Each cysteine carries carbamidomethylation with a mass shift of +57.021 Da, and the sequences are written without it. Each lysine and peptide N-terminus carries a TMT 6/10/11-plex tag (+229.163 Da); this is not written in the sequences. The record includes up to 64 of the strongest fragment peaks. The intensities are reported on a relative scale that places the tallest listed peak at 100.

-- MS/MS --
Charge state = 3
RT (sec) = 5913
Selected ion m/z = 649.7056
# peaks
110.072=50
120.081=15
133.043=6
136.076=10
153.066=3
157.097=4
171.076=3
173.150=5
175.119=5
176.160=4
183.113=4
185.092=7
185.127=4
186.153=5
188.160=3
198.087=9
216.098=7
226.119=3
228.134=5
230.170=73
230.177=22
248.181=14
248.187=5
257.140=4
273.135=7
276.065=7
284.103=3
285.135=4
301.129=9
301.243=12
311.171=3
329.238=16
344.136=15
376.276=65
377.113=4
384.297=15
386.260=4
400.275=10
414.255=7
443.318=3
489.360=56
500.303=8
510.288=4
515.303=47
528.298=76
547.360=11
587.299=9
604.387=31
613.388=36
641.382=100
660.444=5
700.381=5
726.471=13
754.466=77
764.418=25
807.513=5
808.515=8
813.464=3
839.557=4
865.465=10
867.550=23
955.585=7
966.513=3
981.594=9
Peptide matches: {"PSNLLLNTTCDLK": "50%", "PSNLLINTTCDLK": "50%"}
Precursor neutral mass: 1946.095 Da
Fragment matches, assuming the first:
133.043,C(cam) immonium
198.087,int NT-H2O
216.098,int NT
228.134,int NL
230.170,tag ion
276.065,int CD
376.276,y1
377.113,int TCD
386.260,a2
414.255,b2
489.360,y2
500.303,a3
510.288,b3-H2O
528.298,b3
604.387,y3
613.388,a4
641.382,b4
726.471,a5
754.466,b5
764.418,y4
839.557,a6
865.465,y5
867.550,b6
966.513,y6
981.594,b7

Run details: Sample origin: Homo sapiens. Experimental condition: run type: fraction series; material: cells; fraction: 6. Cleaved with trypsin. Acquisition: HCD on Q Exactive HF.